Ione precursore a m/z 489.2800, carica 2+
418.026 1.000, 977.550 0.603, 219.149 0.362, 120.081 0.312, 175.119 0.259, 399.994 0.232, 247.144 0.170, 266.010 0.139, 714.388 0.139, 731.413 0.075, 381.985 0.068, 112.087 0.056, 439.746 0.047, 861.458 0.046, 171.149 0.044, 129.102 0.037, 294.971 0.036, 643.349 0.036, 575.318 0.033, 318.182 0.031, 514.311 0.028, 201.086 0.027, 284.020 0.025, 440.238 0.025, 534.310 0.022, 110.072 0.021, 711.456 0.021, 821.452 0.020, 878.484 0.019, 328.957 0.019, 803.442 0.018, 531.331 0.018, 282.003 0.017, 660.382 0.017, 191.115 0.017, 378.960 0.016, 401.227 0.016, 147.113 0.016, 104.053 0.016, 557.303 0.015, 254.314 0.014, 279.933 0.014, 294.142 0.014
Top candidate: VFAEISRR - very strong, 99%
Chemical formula: C43H72N14O12
Precursor mass error: +0.0 ppm
Bond coverage: 5 of 7
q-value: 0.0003
Labelled peaks:
112.087 → R-NH3 immonium
120.081 → F immonium
175.119 → y1+
219.149 → a2+
247.144 → b2+
318.182 → b3+
401.227 → y3-NH3+
439.746 → y7++
514.311 → y4-NH3+
531.331 → y4+
643.349 → y5-NH3+
660.382 → y5+
714.388 → y6-NH3+
731.413 → y6+
803.442 → b7+
861.458 → y7-NH3+
878.484 → y7+
977.550 → precursor+

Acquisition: Species of origin: Bacillus subtilis subsp. subtilis str. 168. Sample conditions: strain: 168. Cleaved with trypsin. Spectra were acquired on Q Exactive.